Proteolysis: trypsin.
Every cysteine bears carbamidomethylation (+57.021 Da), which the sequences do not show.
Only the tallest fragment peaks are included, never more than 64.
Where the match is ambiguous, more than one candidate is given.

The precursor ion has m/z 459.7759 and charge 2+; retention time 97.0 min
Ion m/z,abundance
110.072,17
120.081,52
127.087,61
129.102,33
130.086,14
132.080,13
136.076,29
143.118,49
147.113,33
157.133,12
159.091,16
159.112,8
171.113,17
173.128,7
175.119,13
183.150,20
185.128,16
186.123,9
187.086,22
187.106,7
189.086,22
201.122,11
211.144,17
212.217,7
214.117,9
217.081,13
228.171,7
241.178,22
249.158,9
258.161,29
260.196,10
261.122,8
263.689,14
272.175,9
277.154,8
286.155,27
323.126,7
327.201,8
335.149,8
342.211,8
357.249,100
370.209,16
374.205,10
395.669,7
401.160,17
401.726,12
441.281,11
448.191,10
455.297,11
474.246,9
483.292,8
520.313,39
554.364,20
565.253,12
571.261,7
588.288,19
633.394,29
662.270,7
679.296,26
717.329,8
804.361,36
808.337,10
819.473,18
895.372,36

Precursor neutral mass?
917.537 Da, the result of (m/z minus 1.00728) times 2.

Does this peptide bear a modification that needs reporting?
No reportable modification.

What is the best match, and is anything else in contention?
VWIYPIK [secure]

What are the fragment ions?
129.102 -> y1-18; 130.086 -> y1-17; 136.076 -> imm Y; 147.113 -> y1; 159.091 -> imm W; 258.161 -> a2; 260.196 -> y2; 286.155 -> b2; 357.249 -> y3; 374.205 -> internal-IYP; 401.726 -> y6-17(2+); 520.313 -> y4; 633.394 -> y5; 819.473 -> y6

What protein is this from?
Mitochondrial amidoxime reducing component 2 (Mtarc2, Q922Q1), residues 60 to 66.